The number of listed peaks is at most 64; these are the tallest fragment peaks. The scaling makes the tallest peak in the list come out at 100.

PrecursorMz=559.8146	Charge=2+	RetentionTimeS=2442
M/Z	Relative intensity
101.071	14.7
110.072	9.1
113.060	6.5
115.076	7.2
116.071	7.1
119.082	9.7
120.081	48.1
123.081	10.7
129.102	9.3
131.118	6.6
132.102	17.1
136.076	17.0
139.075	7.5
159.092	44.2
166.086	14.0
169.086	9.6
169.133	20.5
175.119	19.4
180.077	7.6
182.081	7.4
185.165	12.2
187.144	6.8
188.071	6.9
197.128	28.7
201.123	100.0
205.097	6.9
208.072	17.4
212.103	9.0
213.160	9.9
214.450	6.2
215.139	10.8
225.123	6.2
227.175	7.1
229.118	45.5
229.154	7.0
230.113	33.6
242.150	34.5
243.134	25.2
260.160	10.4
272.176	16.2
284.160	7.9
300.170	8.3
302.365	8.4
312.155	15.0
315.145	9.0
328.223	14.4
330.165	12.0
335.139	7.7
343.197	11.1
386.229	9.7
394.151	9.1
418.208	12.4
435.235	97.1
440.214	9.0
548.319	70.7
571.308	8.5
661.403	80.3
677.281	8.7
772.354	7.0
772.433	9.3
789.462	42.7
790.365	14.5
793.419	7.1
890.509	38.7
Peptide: DLTQLLPYR
Estimated probability: 99%
Modified residues: none
Molecular formula: C51H83N13O15
Precursor mass error: +1.3 ppm
Explained intensity: 61%
Cleavages seen: 6 of 8
From protein: UPF0761 membrane protein lpg0643 (lpg0643, Q5ZXT8)
Organism: Legionella pneumophila
Observed mass: 1117.615 Da
Fragment assignments:
ion	m/z
a2	201.123
y3	435.235
y5	661.403
y4	548.319
b2	229.118
y6	789.462
y7	890.509
int QL	242.150
int TQ	230.113
int LT-H2O	197.128
y1	175.119
Imm-Y	136.076
b3-H2O	312.155
Imm-Q	101.071
y3-NH3	418.208
b3	330.165
int LTQ	343.197
int LT	215.139
y6-NH3	772.433
int TQ-H2O	212.103
b4-H2O	440.214
b5	571.308
int LL	227.175
int LT-CO	187.144

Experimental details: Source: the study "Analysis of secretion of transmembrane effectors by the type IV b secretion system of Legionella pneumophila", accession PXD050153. This one is from Legionella pneumophila. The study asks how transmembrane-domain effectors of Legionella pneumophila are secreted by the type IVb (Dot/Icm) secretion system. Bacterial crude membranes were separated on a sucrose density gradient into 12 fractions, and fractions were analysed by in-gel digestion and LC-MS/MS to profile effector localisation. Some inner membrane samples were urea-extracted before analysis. The sample was digested using trypsin. Instrument: Q Exactive, HCD.